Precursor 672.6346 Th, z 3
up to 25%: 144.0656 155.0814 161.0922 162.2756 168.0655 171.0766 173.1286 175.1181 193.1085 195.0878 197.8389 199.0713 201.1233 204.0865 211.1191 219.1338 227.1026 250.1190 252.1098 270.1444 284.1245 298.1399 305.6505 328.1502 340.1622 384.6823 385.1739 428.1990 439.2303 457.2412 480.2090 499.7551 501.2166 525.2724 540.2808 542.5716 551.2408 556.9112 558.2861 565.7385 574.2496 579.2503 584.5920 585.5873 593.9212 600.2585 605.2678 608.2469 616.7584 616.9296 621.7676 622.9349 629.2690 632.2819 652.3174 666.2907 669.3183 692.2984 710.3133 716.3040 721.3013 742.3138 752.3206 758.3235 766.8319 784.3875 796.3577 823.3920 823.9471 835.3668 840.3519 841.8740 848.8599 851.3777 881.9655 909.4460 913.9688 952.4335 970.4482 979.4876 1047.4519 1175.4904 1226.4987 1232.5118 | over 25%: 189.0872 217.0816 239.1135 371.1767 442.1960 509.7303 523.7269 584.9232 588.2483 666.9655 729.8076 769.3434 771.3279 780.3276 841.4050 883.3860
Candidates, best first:
  DTVC[Carbamidomethyl]RHNYEGPETHTSL (99%)
PTMs: carbamidomethylation on C4 | Formula: C83H126N26O31S | Calculated mass: 2014.8803 Da | Mass error: +0.8 ppm | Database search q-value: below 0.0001 | Neutral mass: 2014.882 Da
Fragment matches: y2 = 219.1338 | y4 = 457.2412 | y5 = 558.2861 | y7 = 784.3875 | y8 = 841.4050 | y9 = 970.4482 | b2 = 217.0816 | b5 = 632.2819 | b6 = 769.3434 | b6²⁺ = 385.1739 | b7 = 883.3860 | b7²⁺ = 442.1960 | b8²⁺ = 523.7269 | b9 = 1175.4904 | b9²⁺ = 588.2483 | b10 = 1232.5118 | b10²⁺ = 616.7584 | b12²⁺ = 729.8076 | b13²⁺ = 780.3276 | b14²⁺ = 848.8599 | y2-H2O = 201.1233 | y4-H2O = 439.2303 | y5-H2O = 540.2808 | y6-H2O = 669.3183 | y8-H2O = 823.3920 | y9-H2O = 952.4335 | y14-H2O²⁺ = 841.8740 | b2-H2O = 199.0713 | b3-H2O = 298.1399 | b6-NH3 = 752.3206 | b10-NH3²⁺ = 608.2469 | b13-H2O²⁺ = 771.3279 | b14-NH3²⁺ = 840.3519 | a2 = 189.0872 | int(GP) = 155.0814 | int(TH-CO) = 211.1191 | int(PE) = 227.1026 | int(TH) = 239.1135 | int(HN) = 252.1098 | int(EGP) = 284.1245 | int(PET) = 328.1502 | int(THT) = 340.1622

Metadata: Take into account that no protease digestion was applied to these peptides. The spectra were recorded on Q Exactive.